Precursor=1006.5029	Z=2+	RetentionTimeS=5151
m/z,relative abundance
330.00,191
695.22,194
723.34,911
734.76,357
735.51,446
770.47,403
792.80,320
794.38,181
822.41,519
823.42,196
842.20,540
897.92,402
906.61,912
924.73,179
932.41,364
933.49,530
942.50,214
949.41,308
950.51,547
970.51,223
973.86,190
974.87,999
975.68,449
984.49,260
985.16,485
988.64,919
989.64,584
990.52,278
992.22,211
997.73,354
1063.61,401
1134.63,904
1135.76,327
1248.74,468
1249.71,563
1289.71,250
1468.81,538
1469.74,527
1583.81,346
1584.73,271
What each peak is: 330.00 (b3), 723.34 (y6), 734.76 (y13(2+)), 822.41 (y7), 823.42 (y7 13C), 842.20 (y15(2+)), 906.61 (y16(2+)), 932.41 (b9-NH3 or y8-H2O), 933.49 (b17(2+) or y8-NH3), 949.41 (b9), 950.51 (y8), 997.73 (prec-H2O(2+)), 1063.61 (y9), 1134.63 (y10), 1135.76 (y10 13C), 1248.74 (y11), 1289.71 (b12), 1468.81 (y13), 1469.74 (y13 13C), 1583.81 (y14), 1584.73 (y14 13C)
Proposed peptides: {"TVEVDGYNAIQVGFEDKK": 0.99}
Modifications: none
Formula: C89H138N22O31
Mass error: +0.7 ppm
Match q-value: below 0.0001
Stretches of unproven order: T1-V2, G6-Y7, G13-K18

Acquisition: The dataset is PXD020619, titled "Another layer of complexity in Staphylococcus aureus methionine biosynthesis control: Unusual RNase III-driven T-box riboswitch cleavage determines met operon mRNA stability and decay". Source species: Staphylococcus aureus subsp. aureus str. Newman. Sample conditions: strain: Newman; material: cells; medium: chemically defined medium without methionine; treatment: methionine addition after methionine deprivation; dose: 10 mM methionine; time: 60 min after methionine addition; method: Orbitrap Elite, label-free. The digesting enzyme was trypsin. Ions fragmented via CID. Fragments were measured at unit resolution, so match them within 0.5 m/z.